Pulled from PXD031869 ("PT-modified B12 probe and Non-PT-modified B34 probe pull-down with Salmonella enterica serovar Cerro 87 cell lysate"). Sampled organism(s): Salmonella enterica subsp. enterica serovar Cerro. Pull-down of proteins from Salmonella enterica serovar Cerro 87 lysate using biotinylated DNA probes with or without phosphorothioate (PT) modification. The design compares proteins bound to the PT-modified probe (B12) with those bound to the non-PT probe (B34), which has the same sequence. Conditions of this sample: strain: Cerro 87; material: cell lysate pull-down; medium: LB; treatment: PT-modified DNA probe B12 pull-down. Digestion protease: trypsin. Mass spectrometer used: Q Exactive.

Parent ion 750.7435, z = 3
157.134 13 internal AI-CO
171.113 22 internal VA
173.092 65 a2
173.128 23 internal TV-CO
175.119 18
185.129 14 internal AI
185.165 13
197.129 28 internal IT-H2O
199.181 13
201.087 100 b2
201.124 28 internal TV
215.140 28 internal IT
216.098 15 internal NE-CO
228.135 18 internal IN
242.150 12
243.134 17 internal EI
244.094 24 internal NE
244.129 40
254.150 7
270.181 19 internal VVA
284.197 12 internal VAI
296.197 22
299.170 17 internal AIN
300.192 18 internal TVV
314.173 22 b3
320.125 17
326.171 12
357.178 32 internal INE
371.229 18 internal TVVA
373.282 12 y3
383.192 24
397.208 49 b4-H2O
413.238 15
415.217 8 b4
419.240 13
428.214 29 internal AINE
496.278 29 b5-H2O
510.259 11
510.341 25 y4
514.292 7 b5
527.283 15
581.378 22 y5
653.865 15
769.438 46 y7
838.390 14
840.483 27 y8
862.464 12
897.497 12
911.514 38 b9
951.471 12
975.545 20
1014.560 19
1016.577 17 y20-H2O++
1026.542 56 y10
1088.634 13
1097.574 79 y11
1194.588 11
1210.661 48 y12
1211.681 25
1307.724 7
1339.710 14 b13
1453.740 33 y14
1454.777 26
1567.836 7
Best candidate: AEITVVAINELADAAGMAHLLK 99%
PTMs: none
Precursor error: -0.1 ppm
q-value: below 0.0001
Measured neutral mass: 2249.209 Da
Stretches of unproven order: A1-E2, V6-I8, G16-M17, L20-K22